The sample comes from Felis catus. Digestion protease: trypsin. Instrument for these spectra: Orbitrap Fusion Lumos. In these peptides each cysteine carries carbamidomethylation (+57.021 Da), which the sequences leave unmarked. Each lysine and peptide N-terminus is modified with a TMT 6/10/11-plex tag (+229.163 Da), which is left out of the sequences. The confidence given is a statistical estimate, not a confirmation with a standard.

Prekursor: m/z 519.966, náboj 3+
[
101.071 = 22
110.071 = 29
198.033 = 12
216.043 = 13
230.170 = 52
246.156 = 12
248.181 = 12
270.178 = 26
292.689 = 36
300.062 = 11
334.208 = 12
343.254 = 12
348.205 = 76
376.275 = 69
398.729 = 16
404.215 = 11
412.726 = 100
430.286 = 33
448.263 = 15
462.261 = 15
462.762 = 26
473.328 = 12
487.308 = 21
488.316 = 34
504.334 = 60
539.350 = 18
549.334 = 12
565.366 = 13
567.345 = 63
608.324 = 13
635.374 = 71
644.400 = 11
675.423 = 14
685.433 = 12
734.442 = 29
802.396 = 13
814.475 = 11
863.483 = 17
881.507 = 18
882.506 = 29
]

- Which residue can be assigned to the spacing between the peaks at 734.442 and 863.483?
  The difference is 129.041, which corresponds to glutamate (E), residue mass 129.043.

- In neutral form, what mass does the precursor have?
  The calculation (m/z − 1.00728) × 3 returns 1556.876 Da.

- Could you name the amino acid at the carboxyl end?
  That is lysine (K).

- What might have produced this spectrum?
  {"LSHQEVMQK": "almost certain"}

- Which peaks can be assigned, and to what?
  101.071 Imm-Q, 110.071 Imm-H, 230.170 intact tag, 343.254 b1, 348.205 b4++, 376.275 y1, 404.215 b5-NH3++, 412.726 b5++, 430.286 b2, 462.261 b6++, 487.308 y2-NH3, 504.334 y2, 539.350 a3, 549.334 b3-H2O, 567.345 b3, 608.324 y8++, 635.374 y3, 734.442 y4, 863.483 y5

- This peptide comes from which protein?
  DUF155 domain-containing protein (RMND1, A0ABI7Y338), residues 344 to 352.